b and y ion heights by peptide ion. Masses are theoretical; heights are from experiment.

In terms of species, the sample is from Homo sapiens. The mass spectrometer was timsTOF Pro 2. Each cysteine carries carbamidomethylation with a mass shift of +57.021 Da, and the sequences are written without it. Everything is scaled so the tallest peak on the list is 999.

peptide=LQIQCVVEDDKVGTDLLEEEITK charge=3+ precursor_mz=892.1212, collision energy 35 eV
242.150 639 b2
248.160 241 y2
355.234 545 b3
361.245 429 y3
483.293 287 b4
490.287 309 y4
595.811 278 y10^2
619.330 349 y5
624.322 349 y11^2
643.323 185 b5
714.364 451 b12^2
737.904 292 y13^2
742.392 999 b6
748.372 502 y6
793.398 264 b14^2
795.417 255 y14^2
841.460 162 b7
850.912 335 b15^2
852.931 570 y15^2
861.456 170 y7
907.454 156 b16^2
917.452 307 y16^2
963.996 170 b17^2
966.986 593 y17^2
970.503 153 b8
974.540 122 y8
1016.520 775 y18^2
1028.517 312 b18^2
1085.530 131 b9
1089.567 187 y9
1093.038 241 b19^2
1096.536 826 y19^2
1157.560 278 b20^2
1160.565 710 y20^2
1190.615 125 y10
1200.557 511 b10
1214.102 258 b21^2
1217.107 849 y21^2
1247.637 329 y11
1281.136 216 y22^2
1328.651 111 b11
1346.705 68 y12
1427.720 142 b12
1589.827 71 y14

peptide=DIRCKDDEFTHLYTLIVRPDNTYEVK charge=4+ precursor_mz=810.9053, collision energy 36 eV
246.181 393 y2
545.250 589 b4
709.312 999 b11^2
753.378 589 y6
788.372 283 b6
855.957 525 y14^2
903.399 335 b7
981.028 427 y16^2
1031.552 502 y17^2
1032.442 659 b8
1280.558 300 b10

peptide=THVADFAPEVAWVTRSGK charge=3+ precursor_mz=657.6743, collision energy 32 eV
239.114 794 b2
291.166 453 y3
338.182 999 b3
371.680 329 b7^2
417.235 612 y7^2
420.206 585 b8^2
447.267 290 y4
452.754 480 y8^2
484.727 364 b9^2
502.288 445 y9^2
524.246 256 b5
534.261 623 b10^2
548.315 387 y5
615.336 201 y11^2
647.383 438 y6
662.820 585 b12^2
671.315 422 b6
724.388 360 y13^2
742.352 496 b7
781.902 465 y14^2
817.420 643 y15^2
833.463 321 y7
866.954 364 y16^2
904.500 751 y8
912.955 321 b17^2
968.447 132 b9
1003.568 240 y9
1067.516 287 b10
1132.611 163 y10
1229.664 372 y11
1324.632 163 b12

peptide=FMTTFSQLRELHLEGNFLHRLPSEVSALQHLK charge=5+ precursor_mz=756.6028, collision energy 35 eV
260.197 689 y2
279.116 999 b2
525.314 583 y4
638.398 590 y5
709.436 893 y6
715.312 613 b6
746.374 878 b12^2
796.468 991 y7
807.957 704 y14^2
938.034 439 y16^2
1023.566 772 y18^2

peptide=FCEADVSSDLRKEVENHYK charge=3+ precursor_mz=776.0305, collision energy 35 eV
308.106 515 b2
310.176 350 y2
437.149 502 b3
623.213 443 b5
640.782 538 b11^2
658.359 502 y10^2
690.321 358 y5
715.873 708 y11^2
722.281 331 b6
759.389 538 y12^2
789.389 305 y6
802.905 466 y13^2
852.439 488 y14^2
883.407 430 b15^2
909.953 448 y15^2
918.432 340 y7
945.471 502 y16^2
1008.958 457 b17^2
1009.993 999 y17^2
1011.372 363 b9
1046.526 269 y8
1090.008 296 y18^2
1090.489 399 b18^2
1315.712 40 y10

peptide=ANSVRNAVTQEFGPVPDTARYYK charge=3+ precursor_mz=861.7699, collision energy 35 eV
310.176 699 y2
401.216 881 y6^2
507.256 999 y8^2
528.289 53 b5
585.797 511 b11^2
605.317 864 y10^2
629.341 382 y4
687.842 447 b13^2
812.437 646 b8
835.912 546 y14^2
886.436 517 y15^2
971.489 611 y17^2
1013.505 540 y8
1056.035 605 b20^2
1170.586 311 b11
1209.626 282 y10
1219.098 623 b22^2
1374.676 540 b13
1413.716 599 y12

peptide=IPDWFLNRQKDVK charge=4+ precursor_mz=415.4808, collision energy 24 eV
246.181 67 y2
361.208 396 y3
489.303 563 y4
512.250 738 b4
574.333 610 y9^2
667.372 999 y10^2
724.886 744 y11^2
887.506 194 y7
1170.605 704 b9

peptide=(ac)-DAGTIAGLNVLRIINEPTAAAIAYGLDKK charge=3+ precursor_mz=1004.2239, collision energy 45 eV
229.082 556 b2
275.208 797 y2
387.151 521 b4
390.235 453 y3
500.235 384 b5
560.340 453 y5
571.272 335 b6
612.341 802 b12^2
628.294 994 b7
659.872 487 y13^2
668.883 138 b13^2
723.404 295 y6
741.378 468 b8
794.441 54 y7
837.957 468 y16^2
894.499 999 y17^2
907.525 374 y8
954.489 325 b10
972.549 635 y18^2
978.562 285 y9
981.536 350 b19^2
1029.091 615 y19^2
1049.599 428 y10
1067.573 448 b11
1120.636 44 y11
1135.647 394 y21^2
1192.189 310 y22^2
1220.700 468 y23^2
1221.684 492 y12
1223.674 207 b12
1256.218 591 y24^2
1312.760 197 y25^2
1318.737 241 y13
1336.758 197 b13
1368.732 537 b27^2
1391.795 212 y27^2
1447.779 202 y14
1561.822 276 y15

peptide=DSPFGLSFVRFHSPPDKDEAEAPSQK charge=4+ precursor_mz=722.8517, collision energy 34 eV
275.171 335 y2
459.256 999 y4
504.209 544 b5
530.293 479 y5
553.785 586 b10^2
657.812 628 y12^2
659.336 604 y6
695.849 718 b12^2
706.339 766 y13^2
730.373 485 y7
739.365 598 b13^2
749.855 544 y14^2
836.418 479 b15^2
859.416 389 y8
891.918 646 y16^2
969.969 473 y17^2
974.443 652 y9
1102.537 275 y10
1106.563 814 b10
1217.564 347 y11
1314.617 335 y12

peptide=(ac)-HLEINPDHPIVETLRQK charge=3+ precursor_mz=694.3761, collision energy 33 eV
431.272 526 y3
542.330 424 y9^2
544.357 238 y4
610.859 477 y10^2
645.404 148 y5
716.899 643 y12^2
773.920 397 y13^2
774.447 288 y6
830.462 549 y14^2
873.515 538 y7
894.984 999 y15^2
951.526 424 y16^2
986.599 148 y8
1083.652 185 y9
1335.738 257 y11
1432.791 34 y12

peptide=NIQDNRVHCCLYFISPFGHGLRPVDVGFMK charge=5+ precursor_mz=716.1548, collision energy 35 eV
356.193 126 b3
398.207 811 y7^2
581.312 365 y5
581.326 245 y10^2
649.280 354 b10^2
705.822 388 b11^2
706.877 759 y13^2
741.364 240 b6
780.411 782 y14^2
787.354 999 b12^2
828.938 799 y15^2
840.432 325 b7
860.888 394 b13^2
872.454 799 y16^2
892.460 508 y8
917.430 811 b14^2
928.996 422 y17^2
960.946 662 b15^2
1002.530 662 y18^2
1083.006 51 b17^2
1220.619 440 y21^2

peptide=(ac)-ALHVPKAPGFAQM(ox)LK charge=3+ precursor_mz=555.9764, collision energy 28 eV
260.197 266 y2
364.198 680 b3
380.229 695 b7^2
454.239 999 y8^2
457.266 799 b9^2
463.266 661 b4
489.758 599 y9^2
530.801 599 b10^2
535.291 538 y4
560.319 219 b5
566.319 652 b11^2
602.331 585 y11^2
606.328 442 y5
630.348 423 b12^2
651.866 723 y12^2
688.414 262 b6
720.395 538 y13^2
753.396 395 y6
759.451 742 b7
760.408 147 b14^2
776.937 328 y14^2
810.418 347 y7
907.471 480 y8
913.525 452 b9
978.508 385 y9
1106.603 295 y10
1203.655 105 y11

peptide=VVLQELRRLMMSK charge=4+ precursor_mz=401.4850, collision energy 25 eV
234.145 384 y2
365.185 416 y3
517.802 833 y8^2
554.353 301 b9^2
582.323 490 y9^2
646.352 999 y10^2
685.394 476 b11^2
702.894 435 y11^2
921.512 245 y7

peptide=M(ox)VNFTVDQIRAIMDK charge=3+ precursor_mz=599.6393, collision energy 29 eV
361.154 313 b3
487.776 431 y8^2
508.222 235 b4
545.290 999 y9^2
594.824 262 y10^2
645.348 619 y11^2
646.327 156 b11^2
702.869 357 b12^2
718.882 510 y12^2
733.403 265 y6
768.389 309 b13^2
775.903 503 y13^2
825.438 350 y14^2
846.487 245 y7
1089.572 68 y9
1188.641 306 y10
1289.688 85 y11